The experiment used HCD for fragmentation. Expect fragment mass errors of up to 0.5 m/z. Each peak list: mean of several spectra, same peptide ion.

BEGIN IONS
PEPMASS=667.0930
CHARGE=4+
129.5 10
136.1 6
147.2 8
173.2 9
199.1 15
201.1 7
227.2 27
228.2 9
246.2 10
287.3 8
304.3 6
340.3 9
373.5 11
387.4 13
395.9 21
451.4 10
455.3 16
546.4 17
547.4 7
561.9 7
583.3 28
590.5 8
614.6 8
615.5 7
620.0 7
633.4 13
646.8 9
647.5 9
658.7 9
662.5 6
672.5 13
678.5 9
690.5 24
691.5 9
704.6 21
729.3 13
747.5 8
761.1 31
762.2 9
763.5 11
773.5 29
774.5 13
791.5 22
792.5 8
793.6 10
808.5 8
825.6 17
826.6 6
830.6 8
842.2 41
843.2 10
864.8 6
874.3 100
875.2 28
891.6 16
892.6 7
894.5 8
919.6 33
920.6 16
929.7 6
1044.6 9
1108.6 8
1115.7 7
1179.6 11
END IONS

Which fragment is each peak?
mz,ion
147.2,y1
246.2,y2
287.3,b2-NH3
304.3,b2
546.4,b4
547.4,b4 isotope
583.3,y15^3
590.5,y10^2
633.4,b5
646.8,y11^2
662.5,a6
672.5,b6-H2O or y18-H2O^3
678.5,y5
690.5,b6
691.5,b6 isotope
704.6,y12^2
761.1,y13^2
763.5,a7
773.5,b7-H2O
791.5,b7
792.5,b7 isotope
793.6,y6
825.6,y14^2
874.3,y15^2
891.6,a8
894.5,y7
919.6,b8
920.6,b8 isotope
1108.6,y9
1179.6,y10

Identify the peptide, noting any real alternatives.
  FRIESGTQPEIDLATITDRM[+15.9949]EVK 99%

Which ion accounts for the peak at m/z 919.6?
m/z: 919.6 | Ion: b8 | Description: the first 8 residues (FRIESGTQ), charge 1+

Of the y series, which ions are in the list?
y1, y2, y5, y6, y7, y9, y10, y11, y12, y13, y14 and y15.